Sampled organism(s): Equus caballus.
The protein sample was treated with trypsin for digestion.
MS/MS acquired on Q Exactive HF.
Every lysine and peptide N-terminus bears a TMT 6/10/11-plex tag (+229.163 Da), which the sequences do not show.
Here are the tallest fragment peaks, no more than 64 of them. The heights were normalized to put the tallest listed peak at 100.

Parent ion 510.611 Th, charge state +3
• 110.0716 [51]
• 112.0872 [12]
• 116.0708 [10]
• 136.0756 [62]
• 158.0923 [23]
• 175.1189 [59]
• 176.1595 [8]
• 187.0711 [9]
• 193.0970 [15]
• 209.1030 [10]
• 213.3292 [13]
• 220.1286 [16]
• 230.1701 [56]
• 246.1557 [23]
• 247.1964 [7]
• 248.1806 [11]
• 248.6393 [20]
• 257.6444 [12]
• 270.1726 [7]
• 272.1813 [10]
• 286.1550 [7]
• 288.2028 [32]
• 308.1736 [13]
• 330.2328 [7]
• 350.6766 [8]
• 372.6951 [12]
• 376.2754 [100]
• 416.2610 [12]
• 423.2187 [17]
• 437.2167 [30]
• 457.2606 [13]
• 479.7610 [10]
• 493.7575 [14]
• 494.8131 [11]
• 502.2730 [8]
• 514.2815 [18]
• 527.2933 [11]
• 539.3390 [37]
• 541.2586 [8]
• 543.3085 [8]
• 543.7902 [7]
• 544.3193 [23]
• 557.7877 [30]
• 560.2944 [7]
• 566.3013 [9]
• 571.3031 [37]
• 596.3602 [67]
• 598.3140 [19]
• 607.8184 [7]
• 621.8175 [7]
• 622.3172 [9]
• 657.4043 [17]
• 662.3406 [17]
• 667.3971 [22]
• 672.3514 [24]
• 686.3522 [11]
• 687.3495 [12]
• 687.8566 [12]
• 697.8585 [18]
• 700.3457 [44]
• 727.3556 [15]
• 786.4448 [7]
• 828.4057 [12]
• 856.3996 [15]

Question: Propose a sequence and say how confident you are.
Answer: NRDEEIQQLR - 99%

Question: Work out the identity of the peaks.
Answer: 175.1189 (y1); 288.2028 (y2); 416.2610 (y3); 544.3193 (y4); 657.4043 (y5); 786.4448 (y6); 308.1736 (b3 2+); 372.6951 (b4 2+); 437.2167 (b5 2+); 493.7575 (b6 2+); 557.7877 (b7 2+); 621.8175 (b8 2+); 158.0923 (y1-NH3); 527.2933 (y4-NH3); 598.3140 (b3-NH3); 727.3556 (b4-NH3); 856.3996 (b5-NH3); 112.0872 (immonium R-NH3); 230.1701 (cleaved tag); 622.3172 (b8 2+ isotope)